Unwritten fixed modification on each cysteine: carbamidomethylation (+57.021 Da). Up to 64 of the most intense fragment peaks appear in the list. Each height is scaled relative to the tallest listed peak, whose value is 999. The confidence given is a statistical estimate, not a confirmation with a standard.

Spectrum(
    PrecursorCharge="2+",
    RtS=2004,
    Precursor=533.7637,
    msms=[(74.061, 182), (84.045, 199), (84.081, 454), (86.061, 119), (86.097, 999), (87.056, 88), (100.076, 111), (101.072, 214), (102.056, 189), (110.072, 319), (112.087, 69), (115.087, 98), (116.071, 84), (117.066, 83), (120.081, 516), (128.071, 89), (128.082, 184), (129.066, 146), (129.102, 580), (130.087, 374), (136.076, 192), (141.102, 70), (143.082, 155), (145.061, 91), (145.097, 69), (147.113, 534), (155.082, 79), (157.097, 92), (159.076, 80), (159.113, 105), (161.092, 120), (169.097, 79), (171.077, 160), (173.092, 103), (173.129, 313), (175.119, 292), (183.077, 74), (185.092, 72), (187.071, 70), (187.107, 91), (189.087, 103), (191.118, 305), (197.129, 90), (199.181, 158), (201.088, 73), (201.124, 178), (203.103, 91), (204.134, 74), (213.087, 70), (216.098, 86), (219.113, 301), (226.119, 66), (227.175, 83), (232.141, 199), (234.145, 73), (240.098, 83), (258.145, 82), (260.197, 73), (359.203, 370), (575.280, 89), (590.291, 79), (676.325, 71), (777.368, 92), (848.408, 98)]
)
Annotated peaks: {"120.081": "F immonium", "359.203": "y3", "191.118": "a2", "219.113": "b2", "175.119": "y1", "74.061": "T immonium", "848.408": "y8", "777.368": "y7", "575.280": "y5", "676.325": "y6", "112.087": "R-NH3 immonium"}
Proposed sequence: FAATTTDPSR, probability 99%
Calculated mass: 1065.5091 Da | Explained intensity: 22% | Bond coverage: 6 of 9 | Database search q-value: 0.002 | Protein: Stress-activated map kinase-interacting protein 1 homolog (sinh-1, Q9NA80) | Residues: 153-162 | Protein's organism: Caenorhabditis elegans | Observed mass: 1065.513 Da

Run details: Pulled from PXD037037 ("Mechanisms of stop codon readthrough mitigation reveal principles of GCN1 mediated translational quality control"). Species listed for the study: Caenorhabditis elegans and Homo sapiens. Digestion was done with trypsin. MS/MS on Q Exactive HF, fragmentation by HCD.